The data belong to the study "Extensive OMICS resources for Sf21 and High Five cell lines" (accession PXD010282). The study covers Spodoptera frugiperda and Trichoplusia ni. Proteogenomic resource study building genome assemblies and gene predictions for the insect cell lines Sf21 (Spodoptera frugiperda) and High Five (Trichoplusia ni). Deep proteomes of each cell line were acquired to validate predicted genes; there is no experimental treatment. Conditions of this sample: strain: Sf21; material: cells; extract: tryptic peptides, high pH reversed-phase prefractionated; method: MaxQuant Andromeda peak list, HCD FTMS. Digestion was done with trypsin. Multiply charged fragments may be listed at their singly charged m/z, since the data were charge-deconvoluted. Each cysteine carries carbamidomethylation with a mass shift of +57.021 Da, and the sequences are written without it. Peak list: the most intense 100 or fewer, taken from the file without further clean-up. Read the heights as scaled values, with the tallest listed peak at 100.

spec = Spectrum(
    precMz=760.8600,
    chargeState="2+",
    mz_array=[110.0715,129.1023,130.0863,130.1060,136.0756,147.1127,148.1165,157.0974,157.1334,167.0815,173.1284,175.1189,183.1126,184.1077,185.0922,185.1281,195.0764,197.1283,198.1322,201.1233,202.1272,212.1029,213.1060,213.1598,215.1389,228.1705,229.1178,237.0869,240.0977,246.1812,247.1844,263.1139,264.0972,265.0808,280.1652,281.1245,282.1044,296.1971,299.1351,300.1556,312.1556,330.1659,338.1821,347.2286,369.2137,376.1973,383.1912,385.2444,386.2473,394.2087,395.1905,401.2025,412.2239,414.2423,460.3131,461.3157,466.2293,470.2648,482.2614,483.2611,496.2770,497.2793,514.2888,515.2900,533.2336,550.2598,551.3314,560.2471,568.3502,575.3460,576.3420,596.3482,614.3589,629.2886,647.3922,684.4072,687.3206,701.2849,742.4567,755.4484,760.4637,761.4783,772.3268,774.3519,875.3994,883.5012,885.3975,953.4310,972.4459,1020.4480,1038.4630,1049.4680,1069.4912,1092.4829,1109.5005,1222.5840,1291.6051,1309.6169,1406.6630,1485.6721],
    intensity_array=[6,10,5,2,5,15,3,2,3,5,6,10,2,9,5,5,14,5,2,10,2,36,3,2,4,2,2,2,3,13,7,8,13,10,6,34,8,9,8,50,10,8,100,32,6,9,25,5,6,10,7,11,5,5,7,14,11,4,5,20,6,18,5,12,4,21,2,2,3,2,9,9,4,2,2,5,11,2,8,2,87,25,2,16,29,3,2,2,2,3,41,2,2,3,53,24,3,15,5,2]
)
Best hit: NPSLAYTSHPDYR
Probability correct: 99%
Modifications: none
Theoretical neutral mass: 1519.7056 Da
Intensity explained: 50%
Bond coverage: 11 of 12
Order not shown by the fragments: P10-D11
Interpreted peaks: y2 338.1821 | y9 1109.5005 | y8 1038.4630 | b2 212.1029 | b3-H2O 281.1245 | y7 875.3994 | y10 1222.5840 | y4 550.2598 | b5 483.2611 | y6 774.3519 | y11 1309.6169 | b2-NH3 195.0764 | b5-NH3 466.2293 | y5 687.3206 | y1 175.1189 | SL internal 201.1233 | b4-H2O 394.2087 | a2 184.1077 | b3 299.1351 | b4-NH3 395.1905 | SL-CO internal 173.1284 | imm H 110.0715 | PSLA internal 369.2137 | imm Y 136.0756 | y12 1406.6630 | PS internal 185.0922 | LA internal 185.1281 | PS-H2O internal 167.0815 | y4-NH3 533.2336 | y11-H2O 1291.6051 | b2 13C 213.1060 | y8-H2O 1020.4480 | y9-NH3 1092.4829 | LA-CO internal 157.1334 | SL-H2O internal 183.1126 | PS-CO internal 157.0974 | b6-NH3 629.2886 | SL internal 13C 202.1272